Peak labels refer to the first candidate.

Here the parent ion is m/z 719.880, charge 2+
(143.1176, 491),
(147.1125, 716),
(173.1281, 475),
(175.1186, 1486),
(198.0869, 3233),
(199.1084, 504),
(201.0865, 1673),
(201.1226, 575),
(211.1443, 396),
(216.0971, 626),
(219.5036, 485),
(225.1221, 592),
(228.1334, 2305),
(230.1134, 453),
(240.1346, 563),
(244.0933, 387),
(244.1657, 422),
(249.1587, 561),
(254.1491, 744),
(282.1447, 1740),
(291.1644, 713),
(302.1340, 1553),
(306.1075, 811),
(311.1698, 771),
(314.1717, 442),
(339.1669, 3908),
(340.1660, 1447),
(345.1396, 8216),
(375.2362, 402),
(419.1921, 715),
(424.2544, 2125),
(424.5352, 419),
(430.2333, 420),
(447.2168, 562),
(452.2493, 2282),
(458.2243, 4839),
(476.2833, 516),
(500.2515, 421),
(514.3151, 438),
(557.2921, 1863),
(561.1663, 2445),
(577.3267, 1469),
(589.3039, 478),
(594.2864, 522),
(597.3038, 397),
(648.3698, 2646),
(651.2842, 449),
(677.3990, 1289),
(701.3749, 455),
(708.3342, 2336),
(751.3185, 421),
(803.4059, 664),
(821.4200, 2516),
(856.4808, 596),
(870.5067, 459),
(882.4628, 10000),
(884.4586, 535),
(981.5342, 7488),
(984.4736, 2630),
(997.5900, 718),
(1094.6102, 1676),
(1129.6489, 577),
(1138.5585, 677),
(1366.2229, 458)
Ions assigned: 175.1186 = y1, 375.2362 = y3, 476.2833 = y4, 577.3267 = y5, 648.3698 = y6, 882.4628 = y8, 981.5342 = y9, 1094.6102 = y10, 216.0971 = b2, 345.1396 = b3, 458.2243 = b4, 557.2921 = b5, 198.0869 = b2-H2O, 173.1281 = SL-CO internal, 201.0865 = AE internal, 201.1226 = SL internal, 314.1717 = AEI internal
Potential peptides:
- (carb)-TAEIVYAATTSLR: 99%
PTMs: carbamylation on the N-terminus | Share of listed intensity explained: 51% | Species: Homo sapiens

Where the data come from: Sample from Homo sapiens. Cleaved with trypsin. Fragmentation technique: HCD.